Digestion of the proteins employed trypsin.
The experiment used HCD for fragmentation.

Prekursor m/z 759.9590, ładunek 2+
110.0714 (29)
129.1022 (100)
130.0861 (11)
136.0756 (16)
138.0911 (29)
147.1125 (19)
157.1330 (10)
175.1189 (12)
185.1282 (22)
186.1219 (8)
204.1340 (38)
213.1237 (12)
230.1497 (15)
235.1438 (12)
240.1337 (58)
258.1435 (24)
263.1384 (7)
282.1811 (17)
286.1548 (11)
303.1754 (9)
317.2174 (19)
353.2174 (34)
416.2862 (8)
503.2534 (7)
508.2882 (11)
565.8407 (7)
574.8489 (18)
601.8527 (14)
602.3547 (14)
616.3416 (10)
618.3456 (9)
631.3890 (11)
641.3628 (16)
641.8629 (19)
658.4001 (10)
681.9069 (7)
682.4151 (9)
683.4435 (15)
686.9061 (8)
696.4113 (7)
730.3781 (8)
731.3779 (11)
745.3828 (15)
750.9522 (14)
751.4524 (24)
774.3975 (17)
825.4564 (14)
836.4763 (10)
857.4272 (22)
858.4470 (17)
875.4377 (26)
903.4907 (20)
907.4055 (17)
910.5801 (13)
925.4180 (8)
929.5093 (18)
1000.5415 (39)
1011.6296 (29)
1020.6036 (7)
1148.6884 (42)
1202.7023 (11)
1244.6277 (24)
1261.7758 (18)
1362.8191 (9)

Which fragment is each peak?
147.1125: y1 +K; 204.1340: y2 +G; 317.2174: y3 +I; 416.2862: y4 +V; 683.4435: y7 +PGI; 910.5801: y9 +AR; 1011.6296: y10 +T; 1148.6884: y11 +H; 574.8489: y11 2+; 1261.7758: y12 +I; 631.3890: y12 2+; 1362.8191: y13 +T; 681.9069: y13 2+; 258.1435: b2 +[Carbamidomethyl]-VT; 508.2882: b4 +IH; 836.4763: b7 +TAR; 1202.7023: b11; 601.8527: b11 2+; 658.4001: b12 2+ +I; 686.9061: b13 2+ +G; 130.0861: y1-NH3; 186.1219: y2-H2O; 565.8407: y11-H2O 2+; 240.1337: b2-H2O; 353.2174: b3-H2O; 129.1022: a1; 230.1497: a2; 750.9522: precursor-H2O 2+; 751.4524: precursor-NH3 2+; 110.0714: imm(H); 602.3547: b11 2+ iso1

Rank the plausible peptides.
[Carbamidomethyl]-VTIHTARPGIVIGK [fairly confident, 85%]; another sequence or form [doubtful, 15%]

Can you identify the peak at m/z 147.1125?
The ion y1 gives the peak at m/z 147.1125; it corresponds to the last residue (K), charge 1+.